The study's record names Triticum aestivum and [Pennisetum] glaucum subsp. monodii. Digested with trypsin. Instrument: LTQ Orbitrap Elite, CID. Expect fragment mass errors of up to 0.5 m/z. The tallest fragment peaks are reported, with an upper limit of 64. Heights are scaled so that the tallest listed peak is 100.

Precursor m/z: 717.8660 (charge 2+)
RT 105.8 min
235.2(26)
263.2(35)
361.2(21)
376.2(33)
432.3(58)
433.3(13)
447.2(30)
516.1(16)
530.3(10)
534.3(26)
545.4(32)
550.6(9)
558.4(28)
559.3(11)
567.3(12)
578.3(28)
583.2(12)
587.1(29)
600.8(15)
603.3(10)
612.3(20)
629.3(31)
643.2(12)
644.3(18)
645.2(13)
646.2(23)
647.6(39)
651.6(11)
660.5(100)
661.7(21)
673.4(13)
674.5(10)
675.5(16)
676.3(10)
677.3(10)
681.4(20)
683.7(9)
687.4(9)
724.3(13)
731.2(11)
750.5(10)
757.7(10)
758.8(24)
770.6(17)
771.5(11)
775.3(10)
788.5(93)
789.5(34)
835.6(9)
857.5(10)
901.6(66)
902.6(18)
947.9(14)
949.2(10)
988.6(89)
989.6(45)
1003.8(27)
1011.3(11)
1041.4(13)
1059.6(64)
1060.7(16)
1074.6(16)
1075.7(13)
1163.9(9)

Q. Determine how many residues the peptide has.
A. 13 residues.

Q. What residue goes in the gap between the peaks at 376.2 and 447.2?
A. The step is 71.0; alanine (A) has residue mass 71.0 and matches it.

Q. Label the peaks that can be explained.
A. y3 +ADR 361.2, y4 +A 432.3, y5 +L 545.4, y6 +D 660.5, y7 +Q 788.5, y8 +L 901.6, y9 +S 988.6, y10 +A 1059.6, y10 2+ 530.3, y11 2+ +L 587.1, b2 +DF 263.2, b3 +L 376.2, b4 +A 447.2, b5 +S 534.3, b6 +L 647.6, b7 +Q 775.3, b9 +DL 1003.8, b10 +A 1074.6, b6-H2O 629.3, a2 235.2, y4 iso1 433.3, y6 iso1 661.7, y7 iso1 789.5, y8 iso1 902.6, y9 iso1 989.6, y10 iso1 1060.7, b10 iso1 1075.7

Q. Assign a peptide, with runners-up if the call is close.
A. DFLASLQDLAADR - 99%

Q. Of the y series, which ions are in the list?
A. y3, y4, y5, y6, y7, y8, y9, y10 and y11.

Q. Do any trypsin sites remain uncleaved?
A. No site was missed.

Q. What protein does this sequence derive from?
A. PWWP domain-containing protein (LOC123043502, A0A3B6BZJ2, Triticum aestivum), residues 176 to 188; it is shared, with other genes numbering 1.